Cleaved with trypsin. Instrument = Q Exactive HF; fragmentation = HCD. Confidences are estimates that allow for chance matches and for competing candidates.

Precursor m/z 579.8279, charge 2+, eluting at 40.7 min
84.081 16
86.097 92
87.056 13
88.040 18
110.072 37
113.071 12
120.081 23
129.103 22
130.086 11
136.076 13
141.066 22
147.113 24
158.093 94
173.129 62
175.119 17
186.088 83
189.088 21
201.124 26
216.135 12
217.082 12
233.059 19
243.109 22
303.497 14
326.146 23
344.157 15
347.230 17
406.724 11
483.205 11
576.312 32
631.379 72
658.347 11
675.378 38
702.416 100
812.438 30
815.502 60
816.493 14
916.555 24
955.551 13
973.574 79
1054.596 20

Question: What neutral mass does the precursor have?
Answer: 1157.641 Da, from (m/z − 1.00728) × 2.

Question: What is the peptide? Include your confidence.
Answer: NAGTLAGNLSIK (99%)

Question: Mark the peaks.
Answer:
84.081	K-NH3 immonium
86.097	L/I immonium
87.056	a1
129.103	y1-H2O
130.086	y1-NH3
147.113	y1
158.093	a2
173.129	internal LS-CO
186.088	b2
201.124	internal LS
243.109	b3
326.146	b4-H2O
344.157	b4
347.230	y3
631.379	y6
702.416	y7
812.438	b9
815.502	y8
916.555	y9
955.551	y10-H2O
973.574	y10